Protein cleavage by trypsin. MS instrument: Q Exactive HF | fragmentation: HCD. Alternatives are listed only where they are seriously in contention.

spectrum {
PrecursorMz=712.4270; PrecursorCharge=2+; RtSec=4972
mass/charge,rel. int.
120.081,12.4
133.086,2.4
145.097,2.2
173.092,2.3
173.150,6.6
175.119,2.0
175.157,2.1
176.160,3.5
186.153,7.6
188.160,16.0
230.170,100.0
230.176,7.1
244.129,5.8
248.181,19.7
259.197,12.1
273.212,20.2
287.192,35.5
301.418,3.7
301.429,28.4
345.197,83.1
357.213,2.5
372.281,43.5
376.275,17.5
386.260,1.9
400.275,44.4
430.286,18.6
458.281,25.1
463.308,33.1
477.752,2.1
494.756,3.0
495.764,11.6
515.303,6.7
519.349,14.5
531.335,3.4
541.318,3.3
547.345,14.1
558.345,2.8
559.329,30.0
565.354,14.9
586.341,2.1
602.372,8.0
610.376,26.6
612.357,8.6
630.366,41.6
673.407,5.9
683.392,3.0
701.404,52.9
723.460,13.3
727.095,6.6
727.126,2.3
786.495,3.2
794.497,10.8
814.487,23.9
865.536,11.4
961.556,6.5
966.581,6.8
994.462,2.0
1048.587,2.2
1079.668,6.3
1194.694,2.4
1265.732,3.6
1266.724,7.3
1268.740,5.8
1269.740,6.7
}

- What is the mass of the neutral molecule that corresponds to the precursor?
  Neutral mass: 1422.839 Da; formula: (m/z − 1.00728) × 2.

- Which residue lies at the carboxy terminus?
  That is lysine (K).

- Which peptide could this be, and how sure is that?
  [TMT6plex]-DITAALFSK[TMT6plex]
Probability correct: 90%

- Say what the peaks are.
  whole tag: 230.170
b1: 345.197
b5: 701.404
b4: 630.366
y2: 463.308
b3: 559.329
y3: 610.376
b2: 458.281
b6: 814.487
a2: 430.286
y1: 376.275
y4: 723.460
imm F: 120.081
y6: 865.536
y5: 794.497
b4-H2O: 612.357
a4: 602.372
y7: 966.581
b7: 961.556
y8: 1079.668
a5: 673.407
int TAA: 244.129
a3: 531.335
b3-H2O: 541.318
a6: 786.495
b5-H2O: 683.392
int ITAA: 357.213
int TA: 173.092
b8: 1048.587
int TA-CO: 145.097